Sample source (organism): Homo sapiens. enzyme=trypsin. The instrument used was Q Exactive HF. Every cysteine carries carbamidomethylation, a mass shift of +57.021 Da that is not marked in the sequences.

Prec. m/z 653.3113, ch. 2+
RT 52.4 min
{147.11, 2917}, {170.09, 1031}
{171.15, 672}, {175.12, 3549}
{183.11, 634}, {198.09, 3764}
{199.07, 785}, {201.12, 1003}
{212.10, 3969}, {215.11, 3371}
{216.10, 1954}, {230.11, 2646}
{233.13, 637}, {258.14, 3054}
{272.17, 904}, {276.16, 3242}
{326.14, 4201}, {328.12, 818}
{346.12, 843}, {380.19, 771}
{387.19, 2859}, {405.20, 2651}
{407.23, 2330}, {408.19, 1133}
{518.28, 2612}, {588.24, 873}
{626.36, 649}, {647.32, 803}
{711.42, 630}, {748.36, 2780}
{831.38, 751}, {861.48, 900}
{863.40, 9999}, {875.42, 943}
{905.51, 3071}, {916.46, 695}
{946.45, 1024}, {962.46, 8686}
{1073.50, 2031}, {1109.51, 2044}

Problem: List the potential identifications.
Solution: GGTQVDTEIEEK (near certain, 99%)

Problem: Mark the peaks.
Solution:
- y1, 147.11
- y2, 276.16
- y3, 405.20
- y4, 518.28
- y5, 647.32
- y6, 748.36
- y7, 863.40
- y8, 962.46
- b3, 216.10
- y2-H2O, 258.14
- y3-H2O, 387.19
- y9-NH3, 1073.50
- b3-H2O, 198.09
- b4-H2O, 326.14
- int. TQ-H2O, 212.10
- int. TQ, 230.11
- int. DTE-H2O, 328.12
- int. DTE, 346.12

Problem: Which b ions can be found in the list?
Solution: b3.

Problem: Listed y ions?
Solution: y1, y2, y3, y4, y5, y6, y7 and y8.

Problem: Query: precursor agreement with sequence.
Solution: Calculated m/z: 653.3121; error: -1.2 ppm.